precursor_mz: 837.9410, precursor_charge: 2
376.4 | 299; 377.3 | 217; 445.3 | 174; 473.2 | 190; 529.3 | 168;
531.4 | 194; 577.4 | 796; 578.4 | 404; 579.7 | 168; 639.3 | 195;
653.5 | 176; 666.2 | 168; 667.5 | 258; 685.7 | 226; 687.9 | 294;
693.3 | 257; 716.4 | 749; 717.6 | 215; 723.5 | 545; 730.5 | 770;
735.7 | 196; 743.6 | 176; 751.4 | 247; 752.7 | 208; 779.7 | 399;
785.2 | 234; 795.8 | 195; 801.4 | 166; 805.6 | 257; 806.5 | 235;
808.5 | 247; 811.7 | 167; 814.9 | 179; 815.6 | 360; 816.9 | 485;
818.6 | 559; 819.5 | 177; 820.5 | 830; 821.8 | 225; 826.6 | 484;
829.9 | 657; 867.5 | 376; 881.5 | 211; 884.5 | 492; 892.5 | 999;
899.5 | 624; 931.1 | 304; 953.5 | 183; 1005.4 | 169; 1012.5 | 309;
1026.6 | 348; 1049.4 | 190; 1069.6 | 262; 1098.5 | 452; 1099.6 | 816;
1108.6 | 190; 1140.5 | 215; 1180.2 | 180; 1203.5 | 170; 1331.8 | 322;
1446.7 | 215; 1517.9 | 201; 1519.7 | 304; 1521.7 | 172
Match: [TMT6plex]-DGAYSLFDNSK[TMT6plex]
Match probability: 0.90
Close rivals: none
Modified residues: a TMT 6/10/11-plex tag on the N-terminus and a TMT 6/10/11-plex tag on K11; Monoisotopic mass: 1673.8666 Da; Cleavages seen: 5 of 10; Protein: Mediator of RNA polymerase II transcription subunit 14 (MED14, O60244); Order taken from the database: G2-A3, Y4-S5, L6-D8, N9-S10
Fragment ions: {"y1": 376.4, "y3": 577.4, "y10 2+": 666.2, "b3": 473.2, "b5": 723.5, "b8": 1098.5, "a6": 808.5, "a3 or y2-H2O": 445.3, "prec-NH3 2+": 829.9, "y3 iso1": 578.4}

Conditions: The sample was obtained from Homo sapiens. Sample conditions: fraction: 5. Peptides were produced with trypsin as the protease. Run on Orbitrap Fusion Lumos, fragmented with CID. Fragment tolerance: 0.5 m/z.